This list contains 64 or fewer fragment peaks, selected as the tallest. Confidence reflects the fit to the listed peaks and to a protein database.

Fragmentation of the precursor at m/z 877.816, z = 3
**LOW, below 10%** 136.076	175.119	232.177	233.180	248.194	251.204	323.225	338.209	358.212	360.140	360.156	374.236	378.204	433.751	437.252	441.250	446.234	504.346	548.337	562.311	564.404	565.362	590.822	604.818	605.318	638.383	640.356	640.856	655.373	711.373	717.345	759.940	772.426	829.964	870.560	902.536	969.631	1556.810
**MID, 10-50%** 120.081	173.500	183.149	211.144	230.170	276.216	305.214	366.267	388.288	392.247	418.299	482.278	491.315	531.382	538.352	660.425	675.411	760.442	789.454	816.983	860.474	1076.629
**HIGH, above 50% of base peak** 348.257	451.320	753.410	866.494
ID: [+304.2071]-SVFDIPIFTEEFLNHSK[+304.2071], firm
Modified residues: a TMTpro tag on the N-terminus and a TMTpro tag on K17; Calculated mass: 2630.4241 Da; Cleavages seen: 11 of 16; Protein: High mobility group protein 20A (Hmg20a, A0A8I6ATE6); Species: Rattus norvegicus
Ion assignments: 451.320 y1 +K[+304.2071], 538.352 y2 +S, 675.411 y3 +H, 338.209 y3++, 789.454 y4 +N, 902.536 y5 +L, 392.247 b1 +[+304.2071]-S, 491.315 b2 +V, 638.383 b3 +F, 753.410 b4 +D, 866.494 b5 +I, 1076.629 b7 +PI, 772.426 y4-NH3, 183.149 int. IP-CO, 211.144 int. IP, 358.212 int. PIF, 360.140 int. TEE, 717.345 int. PIFTEE, 120.081 imm(F), 305.214 whole tag

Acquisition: The sample material stems from Rattus norvegicus. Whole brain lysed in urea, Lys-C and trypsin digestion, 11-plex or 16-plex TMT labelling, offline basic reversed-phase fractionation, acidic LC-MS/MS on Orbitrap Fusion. Sample details: material: whole brain. Digested with trypsin. Measured on Orbitrap Fusion (HCD).